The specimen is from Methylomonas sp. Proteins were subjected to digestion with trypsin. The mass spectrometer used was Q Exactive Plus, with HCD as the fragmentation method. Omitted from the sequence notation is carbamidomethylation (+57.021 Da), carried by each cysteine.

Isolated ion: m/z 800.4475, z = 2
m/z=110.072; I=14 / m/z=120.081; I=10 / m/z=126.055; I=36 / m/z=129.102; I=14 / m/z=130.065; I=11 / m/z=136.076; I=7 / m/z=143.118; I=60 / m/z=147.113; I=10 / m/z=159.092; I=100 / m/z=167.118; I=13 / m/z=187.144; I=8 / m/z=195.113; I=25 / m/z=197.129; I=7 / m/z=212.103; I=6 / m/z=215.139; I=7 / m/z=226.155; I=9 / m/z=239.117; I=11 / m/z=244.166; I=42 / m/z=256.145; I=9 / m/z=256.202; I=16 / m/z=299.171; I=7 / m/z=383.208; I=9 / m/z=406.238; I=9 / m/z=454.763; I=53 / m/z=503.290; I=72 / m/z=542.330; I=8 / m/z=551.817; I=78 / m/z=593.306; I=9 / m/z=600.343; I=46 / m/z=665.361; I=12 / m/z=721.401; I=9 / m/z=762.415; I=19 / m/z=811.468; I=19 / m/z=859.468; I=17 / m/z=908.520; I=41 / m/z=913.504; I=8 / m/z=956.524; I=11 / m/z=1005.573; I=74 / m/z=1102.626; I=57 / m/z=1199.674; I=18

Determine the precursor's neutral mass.
1598.880 Da, which is the difference m/z − 1.00728 multiplied by 2.

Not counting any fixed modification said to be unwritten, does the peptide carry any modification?
Nope.

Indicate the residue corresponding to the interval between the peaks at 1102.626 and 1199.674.
Gap 97.048: proline (P), residue mass 97.053.

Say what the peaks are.
y_1 +K	147.113
y_2 +P	244.166
y_8	811.468
y_8^2+	406.238
y_9 +P	908.520
y_9^2+	454.763
y_10 +P	1005.573
y_10^2+	503.290
y_11 +P	1102.626
y_11^2+	551.817
y_12 +P	1199.674
y_12^2+	600.343
b_2 +IT	215.139
y_1-H2O	129.102
y_2-H2O	226.155
b_2-H2O	197.129
b_3-H2O	383.208
a_2	187.144
int PP-CO	167.118
int PP	195.113
imm(W)	159.092

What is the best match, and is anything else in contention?
ITWPPPPPQLSAAPK
Estimated confidence: near certain
Also possible: n/a